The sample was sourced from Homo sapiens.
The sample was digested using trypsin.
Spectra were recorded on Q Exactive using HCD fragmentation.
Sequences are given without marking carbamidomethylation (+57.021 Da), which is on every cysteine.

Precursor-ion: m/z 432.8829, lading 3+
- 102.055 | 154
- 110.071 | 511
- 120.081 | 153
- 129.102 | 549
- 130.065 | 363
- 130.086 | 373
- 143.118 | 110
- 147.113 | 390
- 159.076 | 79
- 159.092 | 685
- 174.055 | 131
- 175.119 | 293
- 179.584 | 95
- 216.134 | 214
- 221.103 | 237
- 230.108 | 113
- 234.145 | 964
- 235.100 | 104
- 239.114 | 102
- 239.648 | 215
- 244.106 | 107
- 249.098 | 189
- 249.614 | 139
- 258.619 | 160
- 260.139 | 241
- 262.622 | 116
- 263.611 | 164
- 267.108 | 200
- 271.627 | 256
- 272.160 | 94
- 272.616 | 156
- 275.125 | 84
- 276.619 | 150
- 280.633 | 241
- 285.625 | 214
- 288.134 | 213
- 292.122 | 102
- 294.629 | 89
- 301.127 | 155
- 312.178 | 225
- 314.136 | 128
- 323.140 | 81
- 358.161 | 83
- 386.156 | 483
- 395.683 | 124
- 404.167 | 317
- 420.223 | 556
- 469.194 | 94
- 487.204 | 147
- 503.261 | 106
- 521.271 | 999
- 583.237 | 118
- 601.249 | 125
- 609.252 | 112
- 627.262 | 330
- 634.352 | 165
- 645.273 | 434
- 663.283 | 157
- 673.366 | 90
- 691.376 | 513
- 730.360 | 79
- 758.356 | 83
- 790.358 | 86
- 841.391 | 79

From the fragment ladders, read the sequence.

Precursor m/z = 432.8829, charge = 3+, neutral mass = 1295.627 Da.

y series, C-terminal residue first, counted from water plus a proton (19.018):
y1 147.113: +128.095 = K
y2 234.145: +87.032 = S
y3 420.223: +186.078 = W
y4 521.271: +101.048 = T
y5 634.352: +113.081 = L/I
y6 691.376: +57.024 = G
From the end of the y ladder to the whole peptide (MH+): 605.26 = residues left unassigned

Take a proton (1.007) as the start and read the b series from the N-terminus:
b2 267.108: +266.101 = maybe E + H; order not shown
b3 404.167: +137.059 = H
b ion 663.283: +259.116 = maybe C(+57.02) + V, or K + M, or M + Q; order not shown

b 404.167 plus y 691.376 differs from the neutral mass plus two protons by 202.10 = possibly T + T

So far the sequence reads {266.101}H{202.10}GLTWSK, with masses in place of the unread parts. I and L are not distinguished.

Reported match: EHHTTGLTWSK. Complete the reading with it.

266.101 Da is EH, whose residues add up to 266.102.
202.10 Da is TT, whose residues add up to 202.095.
Its calculated mass is 1295.626 Da, and the precursor gives 1295.627.

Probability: 99%
Assignments: a1 102.055; imm(H) 110.071; y1-H2O 129.102; y1-NH3 130.086; y1 147.113; internal-TG 159.076; imm(W) 159.092; y2-H2O 216.134; y2 234.145; a2 239.114; b4-H2O^2+ 244.106; b2-H2O 249.098; internal-TW-CO 260.139; b2 267.108; internal-TGL 272.160; internal-HH 275.125; internal-TW 288.134; b5-H2O^2+ 294.629; b6-H2O^2+ 323.140; b3-H2O 386.156; b3 404.167; y3 420.223; b4-H2O 487.204; y4-H2O 503.261; y4 521.271; y5 634.352; b6-H2O 645.273; b6 663.283; y6-H2O 673.366; y6 691.376; b7-H2O 758.356